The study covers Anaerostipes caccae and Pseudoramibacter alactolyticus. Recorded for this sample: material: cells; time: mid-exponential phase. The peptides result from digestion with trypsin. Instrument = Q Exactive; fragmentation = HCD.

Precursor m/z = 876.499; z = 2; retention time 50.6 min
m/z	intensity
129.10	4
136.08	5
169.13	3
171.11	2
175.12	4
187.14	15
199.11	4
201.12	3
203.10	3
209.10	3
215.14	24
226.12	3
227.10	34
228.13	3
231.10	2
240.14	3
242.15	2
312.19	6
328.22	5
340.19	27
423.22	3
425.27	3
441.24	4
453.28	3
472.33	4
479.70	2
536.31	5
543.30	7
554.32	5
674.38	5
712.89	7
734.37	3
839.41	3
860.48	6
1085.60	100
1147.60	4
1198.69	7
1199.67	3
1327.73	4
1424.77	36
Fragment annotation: 175.12 [y1], 472.33 [y4], 674.38 [y6], 860.48 [y8], 1085.60 [y10], 543.30 [y10++], 1198.69 [y11], 1327.73 [y12], 1424.77 [y13], 712.89 [y13++], 215.14 [b2], 328.22 [b3], 425.27 [b4], 554.32 [b5], 536.31 [b5-H2O], 187.14 [a2], 199.11 [internal PE-CO], 226.12 [internal PQ], 227.10 [internal PE], 340.19 [internal LPE]
ID: TILPEIPQSVSDVVVR - confident
PTMs: none
Chemical formula: C78H134N20O25
Calculated monoisotopic mass: 1750.9829 Da
Share of listed intensity explained: 83%
Bond coverage: 9 of 15
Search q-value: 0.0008
Protein: non-specific serine/threonine protein kinase (HMP0721_2079, E6MJ94)
Residues: 231-246
Protein's organism: Pseudoramibacter alactolyticus
Measured neutral mass: 1750.983 Da
Order taken from the database: T1-I2, P7-Q8, S9-V10, S11-D12